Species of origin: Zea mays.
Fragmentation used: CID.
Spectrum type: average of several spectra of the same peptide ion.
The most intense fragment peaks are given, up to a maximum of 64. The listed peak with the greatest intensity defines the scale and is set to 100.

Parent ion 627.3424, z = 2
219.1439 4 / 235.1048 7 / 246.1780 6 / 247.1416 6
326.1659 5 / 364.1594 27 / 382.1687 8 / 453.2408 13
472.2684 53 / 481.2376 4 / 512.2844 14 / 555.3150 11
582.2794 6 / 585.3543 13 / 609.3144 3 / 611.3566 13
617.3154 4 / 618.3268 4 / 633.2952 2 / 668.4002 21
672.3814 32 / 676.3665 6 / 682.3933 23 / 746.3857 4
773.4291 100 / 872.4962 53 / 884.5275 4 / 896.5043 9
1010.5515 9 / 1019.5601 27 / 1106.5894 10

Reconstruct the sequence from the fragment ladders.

The neutral mass calculated from the precursor m/z 627.3424 and charge 2+ is 1252.670 Da.

The y series is read from the C-terminus and starts from water plus a proton (19.018):
y2 246.1780: +227.1602 = maybe K + V; order not shown
y4 472.2684: +226.0904 = maybe E + P; order not shown
y5 585.3543: +113.0859 = L/I
y6 672.3814: +87.0271 = S
y7 773.4291: +101.0477 = T
y8 872.4962: +99.0671 = V
y9 1019.5601: +147.0639 = F
y10 1106.5894: +87.0293 = S
What is left from the last y ion to MH+: 147.09 = F

For the b series, read from the N-terminus and start from a proton (1.007):
b2 235.1048: +234.0975 = maybe A + Y, or F + S, or H + P; order not shown
b3 382.1687: +147.0639 = F
b4 481.2376: +99.0689 = V
b5 582.2794: +101.0418 = T

From these steps alone: FSFVTSL<226.0904><227.1602>. L stands for leucine or isoleucine, which have the same mass.

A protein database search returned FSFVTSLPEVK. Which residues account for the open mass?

- PE: calculated 226.095, observed 226.0904
- VK: calculated 227.163, observed 227.1602
Its calculated mass is 1252.670 Da, and the precursor gives 1252.670.

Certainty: 99%
Assignments: FV-CO internal 219.1439, b2 235.1048, y2 246.1780, FV internal 247.1416, PEV internal 326.1659, b3-H2O 364.1594, b3 382.1687, a4 453.2408, y4 472.2684, b4 481.2376, b5 582.2794, y5 585.3543, p-H2O²⁺ 618.3268, y6 672.3814, y7 773.4291, y8 872.4962, y9 1019.5601, y10 1106.5894